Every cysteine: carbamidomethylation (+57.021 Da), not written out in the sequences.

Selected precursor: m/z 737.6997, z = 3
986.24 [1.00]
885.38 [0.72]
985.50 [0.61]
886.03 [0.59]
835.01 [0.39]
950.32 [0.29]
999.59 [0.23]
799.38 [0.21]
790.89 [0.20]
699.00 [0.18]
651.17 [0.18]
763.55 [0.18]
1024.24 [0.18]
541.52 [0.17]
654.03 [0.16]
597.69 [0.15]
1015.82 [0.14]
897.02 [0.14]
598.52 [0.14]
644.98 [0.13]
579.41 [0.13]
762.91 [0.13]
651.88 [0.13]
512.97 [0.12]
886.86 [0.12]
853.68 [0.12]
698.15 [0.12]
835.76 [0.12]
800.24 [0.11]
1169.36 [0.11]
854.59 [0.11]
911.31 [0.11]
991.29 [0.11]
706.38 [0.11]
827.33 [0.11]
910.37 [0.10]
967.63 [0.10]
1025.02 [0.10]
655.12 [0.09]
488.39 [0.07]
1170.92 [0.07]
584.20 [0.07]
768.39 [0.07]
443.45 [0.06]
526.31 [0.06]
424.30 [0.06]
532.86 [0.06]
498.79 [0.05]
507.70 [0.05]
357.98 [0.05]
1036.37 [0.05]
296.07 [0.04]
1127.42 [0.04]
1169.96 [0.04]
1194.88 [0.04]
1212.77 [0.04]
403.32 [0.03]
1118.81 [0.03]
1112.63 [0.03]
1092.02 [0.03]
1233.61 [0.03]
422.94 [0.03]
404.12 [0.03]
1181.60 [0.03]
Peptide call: QLAETAQYHGINSFYNLNK
Confidence in the match: firm
Modifications: none; Molecular formula: C99H147N27O31; Theoretical neutral mass: 2210.0756 Da; Precursor mass error: +0.7 ppm; Cleavages seen: 11 of 18; Neutral mass: 2210.077 Da; Peptide ends: one end was not made by the enzyme; Stretches of unproven order: Q1-L2, E4-T5, Q7-Y8, S13-F14, N16-K19
Peak annotations: 488.39 is y4; 651.17 is y5 +Y; 885.38 is y7 +SF; 443.45 is y7(2+); 999.59 is y8 +N; 1112.63 is y9 +I; 1169.36 is y10 +G; 654.03 is y11(2+) +H; 799.38 is y13(2+) +QY; 835.01 is y14(2+) +A; 950.32 is y16(2+) +ET; 985.50 is y17(2+) +A; 644.98 is y11-H2O(2+); 296.07 is b3-NH3; 424.30 is b4-H2O; 526.31 is b5-NH3; 512.97 is b9-H2O(2+); 910.37 is b16-H2O(2+)

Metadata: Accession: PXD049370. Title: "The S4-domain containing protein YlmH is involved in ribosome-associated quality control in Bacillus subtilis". The origin of the sample is Bacillus subtilis subsp. subtilis str. 168. The sample: strain: 168; material: cells; medium: LB; extract: anti-FLAG affinity pull-down, in-gel tryptic digest. Digestion was done with trypsin. Source instrument: Q Exactive Plus. Low-resolution MS/MS; allow 0.5 m/z on fragment masses.